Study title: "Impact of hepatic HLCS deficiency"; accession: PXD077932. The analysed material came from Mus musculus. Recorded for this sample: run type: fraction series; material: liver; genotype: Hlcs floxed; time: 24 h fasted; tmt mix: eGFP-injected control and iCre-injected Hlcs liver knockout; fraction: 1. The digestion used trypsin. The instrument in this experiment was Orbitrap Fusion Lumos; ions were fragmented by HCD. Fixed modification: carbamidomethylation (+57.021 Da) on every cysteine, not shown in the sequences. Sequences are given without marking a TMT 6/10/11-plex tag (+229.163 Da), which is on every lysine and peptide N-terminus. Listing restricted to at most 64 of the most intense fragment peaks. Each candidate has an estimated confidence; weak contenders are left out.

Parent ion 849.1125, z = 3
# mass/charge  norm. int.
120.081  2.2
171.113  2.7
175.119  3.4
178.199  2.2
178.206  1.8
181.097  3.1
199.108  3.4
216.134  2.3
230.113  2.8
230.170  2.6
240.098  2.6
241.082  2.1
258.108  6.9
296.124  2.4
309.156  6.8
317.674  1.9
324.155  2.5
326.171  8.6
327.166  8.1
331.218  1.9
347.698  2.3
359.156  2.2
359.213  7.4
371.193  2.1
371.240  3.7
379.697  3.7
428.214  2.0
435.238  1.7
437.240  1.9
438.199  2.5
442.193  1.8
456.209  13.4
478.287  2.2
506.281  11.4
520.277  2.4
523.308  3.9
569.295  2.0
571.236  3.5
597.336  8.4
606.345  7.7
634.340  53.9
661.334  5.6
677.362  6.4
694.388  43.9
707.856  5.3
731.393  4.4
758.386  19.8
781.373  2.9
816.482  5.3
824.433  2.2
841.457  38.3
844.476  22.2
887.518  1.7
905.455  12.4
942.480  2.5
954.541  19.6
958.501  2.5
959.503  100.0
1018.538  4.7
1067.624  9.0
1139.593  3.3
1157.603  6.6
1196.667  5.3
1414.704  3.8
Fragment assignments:
959.50: b6
634.34: b3
694.39: y6-64
841.46: y7-64
844.48: b5
758.39: y6
954.54: y8-64
456.21: internal PTQE
905.46: y7
506.28: b2
1067.62: y9-64
326.17: internal PLD
597.34: y5-64
327.17: internal PTQ
606.35: a3
359.21: b1
258.11: internal QE
309.16: internal PTQ-18
1157.60: b8
661.33: y5
1196.67: y10-64
816.48: a5
1018.54: y8
731.39: b4
1414.70: b10
379.70: y6^2
371.24: y3-64
175.12: y1
199.11: internal PT
1139.59: b8-18
181.10: internal PT-18
230.11: internal TQ
171.11: internal PT-28
230.17: whole tag
240.10: internal QE-18
324.16: internal PPE
942.48: b6-17
347.70: y6-64^2
478.29: a2
120.08: immonium F
359.16: internal TQE
371.19: internal QEL
569.30: internal PTQEL
331.22: a1
437.24: internal PPEL
442.19: internal DPTQ
435.24: y3
Match: EFQPLDPTQELIFPPELM[+15.9949]R
Confidence in the match: 99%
Modified residues: oxidation on M18
Elemental formula: C114[13C]4H182N25[15N]O34S
Precursor error: +0.8 ppm
Explained intensity: 91%
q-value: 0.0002
From protein: Aldehyde oxidase 3 (Aox3, G3X982)
Location: 206-224
Taxon: Mus musculus
Stretches of unproven order: P7-T8, Q9-E10, P15-E16, L17-M18